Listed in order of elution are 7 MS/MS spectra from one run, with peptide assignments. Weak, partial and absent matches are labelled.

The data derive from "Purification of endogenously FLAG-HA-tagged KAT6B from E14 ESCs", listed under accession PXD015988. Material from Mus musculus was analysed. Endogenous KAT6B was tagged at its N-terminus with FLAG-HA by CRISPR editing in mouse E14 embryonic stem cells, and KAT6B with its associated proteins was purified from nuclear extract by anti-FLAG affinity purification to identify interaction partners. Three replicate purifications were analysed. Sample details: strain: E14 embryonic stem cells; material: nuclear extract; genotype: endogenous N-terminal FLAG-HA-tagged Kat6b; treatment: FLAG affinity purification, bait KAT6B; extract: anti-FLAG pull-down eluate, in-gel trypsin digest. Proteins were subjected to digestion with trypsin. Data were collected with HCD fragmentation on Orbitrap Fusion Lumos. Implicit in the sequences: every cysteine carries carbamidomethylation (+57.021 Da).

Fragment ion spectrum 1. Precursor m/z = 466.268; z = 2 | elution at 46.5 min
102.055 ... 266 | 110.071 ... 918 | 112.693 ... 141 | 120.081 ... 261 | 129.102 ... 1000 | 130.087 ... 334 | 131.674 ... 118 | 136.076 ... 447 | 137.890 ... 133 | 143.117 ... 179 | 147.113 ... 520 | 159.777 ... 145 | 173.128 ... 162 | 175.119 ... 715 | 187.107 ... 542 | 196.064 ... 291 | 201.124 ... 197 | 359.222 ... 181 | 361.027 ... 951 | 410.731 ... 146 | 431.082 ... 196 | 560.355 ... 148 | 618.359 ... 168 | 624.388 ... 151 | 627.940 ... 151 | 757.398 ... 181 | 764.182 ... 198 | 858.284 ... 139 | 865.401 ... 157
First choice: no reliable match

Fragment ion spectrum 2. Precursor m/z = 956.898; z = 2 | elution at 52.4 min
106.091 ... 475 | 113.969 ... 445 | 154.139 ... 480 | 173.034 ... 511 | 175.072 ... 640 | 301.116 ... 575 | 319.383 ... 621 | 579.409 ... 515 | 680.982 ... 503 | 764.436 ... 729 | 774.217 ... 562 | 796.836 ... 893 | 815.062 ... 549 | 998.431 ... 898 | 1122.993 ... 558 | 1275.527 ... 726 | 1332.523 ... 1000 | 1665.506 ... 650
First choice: not identified

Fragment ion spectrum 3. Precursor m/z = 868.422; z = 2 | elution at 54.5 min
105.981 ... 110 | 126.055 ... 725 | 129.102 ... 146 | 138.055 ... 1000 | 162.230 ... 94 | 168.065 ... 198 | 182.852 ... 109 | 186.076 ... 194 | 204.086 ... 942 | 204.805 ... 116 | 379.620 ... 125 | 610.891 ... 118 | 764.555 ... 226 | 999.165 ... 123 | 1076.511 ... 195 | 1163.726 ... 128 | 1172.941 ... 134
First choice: KMGLTEDEDVQAMLR (toss-up)
Ions assigned:
m/z 1076.51: y9

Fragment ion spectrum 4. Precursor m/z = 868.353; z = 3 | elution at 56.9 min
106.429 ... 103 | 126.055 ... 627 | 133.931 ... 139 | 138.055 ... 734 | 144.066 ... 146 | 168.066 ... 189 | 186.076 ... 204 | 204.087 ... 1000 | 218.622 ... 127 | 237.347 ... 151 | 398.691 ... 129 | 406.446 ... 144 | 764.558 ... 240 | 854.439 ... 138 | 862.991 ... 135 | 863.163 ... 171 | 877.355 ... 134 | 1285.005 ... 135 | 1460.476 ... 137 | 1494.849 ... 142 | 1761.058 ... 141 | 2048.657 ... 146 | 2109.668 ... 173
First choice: none found

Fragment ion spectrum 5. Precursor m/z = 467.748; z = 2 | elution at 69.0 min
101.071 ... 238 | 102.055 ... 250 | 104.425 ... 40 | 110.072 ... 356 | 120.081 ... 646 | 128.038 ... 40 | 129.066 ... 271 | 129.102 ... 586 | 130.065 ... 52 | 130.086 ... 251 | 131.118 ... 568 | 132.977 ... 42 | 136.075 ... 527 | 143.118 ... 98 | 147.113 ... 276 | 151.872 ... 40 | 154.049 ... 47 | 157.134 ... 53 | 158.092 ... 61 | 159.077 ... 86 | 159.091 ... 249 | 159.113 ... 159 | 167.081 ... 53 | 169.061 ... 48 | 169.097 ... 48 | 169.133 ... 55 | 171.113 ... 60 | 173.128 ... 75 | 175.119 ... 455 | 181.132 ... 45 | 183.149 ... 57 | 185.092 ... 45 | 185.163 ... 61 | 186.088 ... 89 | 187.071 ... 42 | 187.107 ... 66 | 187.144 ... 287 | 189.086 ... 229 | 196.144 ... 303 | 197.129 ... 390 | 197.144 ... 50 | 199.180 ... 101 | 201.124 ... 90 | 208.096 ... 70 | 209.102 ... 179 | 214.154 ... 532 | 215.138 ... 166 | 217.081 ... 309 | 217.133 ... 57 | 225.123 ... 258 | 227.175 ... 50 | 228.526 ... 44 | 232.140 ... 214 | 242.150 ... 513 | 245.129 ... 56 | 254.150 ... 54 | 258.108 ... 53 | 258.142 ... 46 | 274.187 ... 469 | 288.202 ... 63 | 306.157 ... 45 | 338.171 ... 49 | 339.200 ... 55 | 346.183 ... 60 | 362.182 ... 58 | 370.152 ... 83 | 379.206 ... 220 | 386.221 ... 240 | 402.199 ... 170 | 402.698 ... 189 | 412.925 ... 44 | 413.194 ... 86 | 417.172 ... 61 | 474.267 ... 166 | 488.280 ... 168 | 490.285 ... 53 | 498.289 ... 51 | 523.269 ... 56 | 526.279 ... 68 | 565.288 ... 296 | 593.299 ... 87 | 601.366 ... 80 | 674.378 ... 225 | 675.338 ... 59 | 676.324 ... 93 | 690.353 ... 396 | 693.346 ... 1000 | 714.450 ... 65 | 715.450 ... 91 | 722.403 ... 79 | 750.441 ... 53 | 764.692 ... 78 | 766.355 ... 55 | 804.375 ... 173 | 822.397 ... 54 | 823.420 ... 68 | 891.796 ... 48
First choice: LQQWFGR (very likely)
PTMs: none | Molecular formula: C44H63N13O10 | Theoretical neutral mass: 933.4821 Da | Cleavages seen: 5 of 6 | From protein: F-box only protein 15 (Fbxo15, Q9QZN0) | Residues: 426-432
Ions assigned:
m/z 101.07: imm. Q
m/z 120.08: imm. F
m/z 158.09: y1-NH3
m/z 159.09: imm. W
m/z 175.12: y1
m/z 214.15: a2
m/z 225.12: b2-NH3
m/z 232.14: y2
m/z 242.15: b2
m/z 362.18: y3-NH3
m/z 379.21: y3
m/z 565.29: y4
m/z 676.32: y5-NH3
m/z 693.35: y5
m/z 804.38: y6-NH3

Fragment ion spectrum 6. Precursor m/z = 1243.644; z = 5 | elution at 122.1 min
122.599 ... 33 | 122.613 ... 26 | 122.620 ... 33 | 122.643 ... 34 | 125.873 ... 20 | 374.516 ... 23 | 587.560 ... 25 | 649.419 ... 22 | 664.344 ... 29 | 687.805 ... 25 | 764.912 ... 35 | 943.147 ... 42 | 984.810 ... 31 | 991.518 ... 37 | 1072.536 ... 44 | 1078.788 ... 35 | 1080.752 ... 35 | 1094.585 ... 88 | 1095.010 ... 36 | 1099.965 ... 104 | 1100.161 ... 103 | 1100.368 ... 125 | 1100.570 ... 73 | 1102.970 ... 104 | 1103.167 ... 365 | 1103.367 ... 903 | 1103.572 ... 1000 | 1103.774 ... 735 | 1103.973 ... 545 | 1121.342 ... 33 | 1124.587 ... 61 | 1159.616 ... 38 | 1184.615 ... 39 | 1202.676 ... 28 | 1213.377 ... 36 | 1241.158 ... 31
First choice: unknown

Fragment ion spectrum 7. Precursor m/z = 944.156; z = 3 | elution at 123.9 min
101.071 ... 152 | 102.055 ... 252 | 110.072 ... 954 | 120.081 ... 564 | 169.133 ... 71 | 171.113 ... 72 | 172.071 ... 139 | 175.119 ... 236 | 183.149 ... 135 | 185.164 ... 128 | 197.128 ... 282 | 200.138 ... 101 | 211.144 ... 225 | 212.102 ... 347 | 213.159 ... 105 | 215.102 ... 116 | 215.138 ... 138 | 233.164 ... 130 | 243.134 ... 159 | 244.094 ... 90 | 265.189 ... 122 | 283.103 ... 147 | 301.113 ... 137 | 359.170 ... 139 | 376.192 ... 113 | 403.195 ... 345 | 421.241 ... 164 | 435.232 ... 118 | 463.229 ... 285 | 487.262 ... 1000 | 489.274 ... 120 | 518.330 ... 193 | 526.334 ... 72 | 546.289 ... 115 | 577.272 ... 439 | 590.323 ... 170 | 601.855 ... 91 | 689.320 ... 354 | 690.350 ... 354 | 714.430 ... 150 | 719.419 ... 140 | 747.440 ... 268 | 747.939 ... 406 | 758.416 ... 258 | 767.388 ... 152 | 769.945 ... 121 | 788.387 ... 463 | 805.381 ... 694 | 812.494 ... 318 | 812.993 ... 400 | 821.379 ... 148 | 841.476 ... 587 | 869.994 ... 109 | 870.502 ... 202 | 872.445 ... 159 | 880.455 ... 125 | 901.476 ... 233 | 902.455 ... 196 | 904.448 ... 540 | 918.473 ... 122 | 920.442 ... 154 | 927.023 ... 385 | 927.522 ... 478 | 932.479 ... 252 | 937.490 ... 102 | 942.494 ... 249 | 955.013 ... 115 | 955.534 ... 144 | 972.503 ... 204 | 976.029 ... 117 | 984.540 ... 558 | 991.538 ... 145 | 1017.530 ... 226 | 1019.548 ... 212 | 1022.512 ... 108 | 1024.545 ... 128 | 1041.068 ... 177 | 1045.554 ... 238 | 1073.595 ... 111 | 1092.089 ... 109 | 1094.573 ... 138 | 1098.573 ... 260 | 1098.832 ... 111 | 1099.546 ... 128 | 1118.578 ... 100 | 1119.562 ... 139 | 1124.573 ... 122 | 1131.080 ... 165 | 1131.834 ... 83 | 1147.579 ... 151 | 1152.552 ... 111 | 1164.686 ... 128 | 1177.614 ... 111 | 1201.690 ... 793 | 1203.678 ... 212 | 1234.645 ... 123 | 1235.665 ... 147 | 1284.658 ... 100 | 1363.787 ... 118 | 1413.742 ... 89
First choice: no confident match